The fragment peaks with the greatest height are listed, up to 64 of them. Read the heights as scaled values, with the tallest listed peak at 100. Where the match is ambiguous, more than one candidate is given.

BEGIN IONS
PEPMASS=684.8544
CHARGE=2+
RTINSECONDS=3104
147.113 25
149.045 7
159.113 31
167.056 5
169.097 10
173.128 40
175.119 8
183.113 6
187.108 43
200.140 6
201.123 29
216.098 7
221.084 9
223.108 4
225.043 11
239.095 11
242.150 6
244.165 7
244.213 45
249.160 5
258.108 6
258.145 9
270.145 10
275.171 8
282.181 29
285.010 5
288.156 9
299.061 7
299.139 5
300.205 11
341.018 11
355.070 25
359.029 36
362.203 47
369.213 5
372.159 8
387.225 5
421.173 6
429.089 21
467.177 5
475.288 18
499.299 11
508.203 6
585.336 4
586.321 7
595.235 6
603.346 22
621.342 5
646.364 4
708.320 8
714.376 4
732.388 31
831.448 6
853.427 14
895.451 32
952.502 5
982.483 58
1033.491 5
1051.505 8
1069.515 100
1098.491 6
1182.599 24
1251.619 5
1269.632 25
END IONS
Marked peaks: 147.113: y1, 275.171: y2, 362.203: y3, 475.288: y4, 603.346: y5, 732.388: y6, 895.451: y7, 982.483: y8, 1069.515: y9, 1182.599: y10, 1269.632: y11, 187.108: b2, 387.225: b4, 258.145: y2-17, 585.336: y5-18, 586.321: y5-17, 714.376: y6-18, 1051.505: y9-18, 1251.619: y11-18, 169.097: b2-18, 282.181: b3-18, 369.213: b4-18, 159.113: a2, 173.128: SL-28 internal, 183.113: SL-18 internal, 201.123: SL internal, 216.098: SQ internal, 242.150: QI internal, 258.108: EQ internal, 270.145: SLS-18 internal, 288.156: SLS internal, 421.173: YEQ internal, 467.177: SSYE internal, 508.203: SYEQ internal
Sequences that fit:
#1 VSLSSYEQISQK: very high
Formula: C59H97N15O22
Calculated monoisotopic mass: 1367.6933 Da
Matched intensity: 68%
Bond coverage: 11 of 11
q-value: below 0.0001
Organism: Entamoeba histolytica
Measured neutral mass: 1367.694 Da

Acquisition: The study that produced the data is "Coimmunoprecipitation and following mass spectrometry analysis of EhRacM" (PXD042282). Organism: Entamoeba histolytica HM-1:IMSS. Sample details: strain: HM-1:IMSS; material: trophozoites; genotype: empty vector (pEhEx-HA mock); treatment: DSP crosslinking; medium: BIS medium; extract: anti-HA co-immunoprecipitation eluate. Digest: trypsin. The instrument was Orbitrap Fusion Lumos.